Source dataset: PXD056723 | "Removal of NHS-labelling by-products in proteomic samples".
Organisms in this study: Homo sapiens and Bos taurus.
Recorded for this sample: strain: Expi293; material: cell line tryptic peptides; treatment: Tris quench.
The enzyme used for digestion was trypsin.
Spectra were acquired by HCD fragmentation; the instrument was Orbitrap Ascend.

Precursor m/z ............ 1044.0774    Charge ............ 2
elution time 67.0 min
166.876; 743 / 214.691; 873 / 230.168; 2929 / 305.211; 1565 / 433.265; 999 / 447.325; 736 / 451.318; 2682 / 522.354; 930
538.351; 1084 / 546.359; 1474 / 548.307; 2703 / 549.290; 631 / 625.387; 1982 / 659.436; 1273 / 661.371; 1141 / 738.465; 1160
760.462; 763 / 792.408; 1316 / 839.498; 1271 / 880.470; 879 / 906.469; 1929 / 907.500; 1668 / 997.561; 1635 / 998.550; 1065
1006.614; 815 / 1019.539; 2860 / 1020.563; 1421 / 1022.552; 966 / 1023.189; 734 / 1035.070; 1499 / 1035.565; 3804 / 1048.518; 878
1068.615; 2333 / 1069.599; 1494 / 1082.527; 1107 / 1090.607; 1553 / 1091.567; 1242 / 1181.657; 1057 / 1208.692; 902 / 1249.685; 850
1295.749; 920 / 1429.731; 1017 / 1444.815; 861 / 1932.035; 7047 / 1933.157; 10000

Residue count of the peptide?
14 amino acid residues.

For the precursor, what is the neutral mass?
From (m/z − 1.00728) × 2 we get 2086.140 Da.

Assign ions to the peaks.
1035.565  prec-NH3++
1019.539  b_6
548.307  b_2
451.318  y_1
1068.615  y_8
625.387  y_3
906.469  b_5
305.211  tag ion
1090.607  b_7
1035.070  prec-H2O++
738.465  y_4
538.351  y_2
433.265  b_1
1295.749  y_10

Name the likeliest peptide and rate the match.
[+304.2071]-QDLMNIAGTTLSSK[+304.2071]
Posterior probability: 99%
Probably mixed in: [+304.2071]-GLAITFVSDENDAK[+304.2071] (2+), giving y_2 522.354, b_3 546.359, b_4 659.436, y_5 880.470, y_7 1082.527